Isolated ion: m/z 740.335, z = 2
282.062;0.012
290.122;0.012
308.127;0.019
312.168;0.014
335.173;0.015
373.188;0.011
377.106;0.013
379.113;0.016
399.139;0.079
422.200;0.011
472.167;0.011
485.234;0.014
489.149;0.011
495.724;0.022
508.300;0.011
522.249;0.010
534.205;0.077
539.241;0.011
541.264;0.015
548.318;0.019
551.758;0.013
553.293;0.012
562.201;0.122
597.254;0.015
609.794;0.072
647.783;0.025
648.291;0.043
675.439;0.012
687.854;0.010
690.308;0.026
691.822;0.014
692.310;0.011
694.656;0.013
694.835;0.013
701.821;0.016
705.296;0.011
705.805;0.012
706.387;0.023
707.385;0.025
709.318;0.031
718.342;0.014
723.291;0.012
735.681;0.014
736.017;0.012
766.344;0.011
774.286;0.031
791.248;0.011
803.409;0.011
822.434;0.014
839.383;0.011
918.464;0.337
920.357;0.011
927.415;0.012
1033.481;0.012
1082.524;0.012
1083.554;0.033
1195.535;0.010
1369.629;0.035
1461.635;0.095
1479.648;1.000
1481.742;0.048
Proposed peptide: TC(cam)HYPDASPIYR
Match confidence: good, 90%
Chemical formula: C65H94N18O20S
Matched intensity: 27%
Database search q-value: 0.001
Measured neutral mass: 1478.655 Da
Order not fixed by the main ion series: T1-C2, P5-D6, A7-S8, P9-R12
Ions assigned: 399.139 b(3), 541.264 y(9)²⁺, 548.318 y(4), 562.201 b(4), 609.794 y(10)²⁺, 706.387 y(6), 774.286 b(6), 803.409 y(7)-H2O, 918.464 y(8)

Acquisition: Proteolysis: trypsin.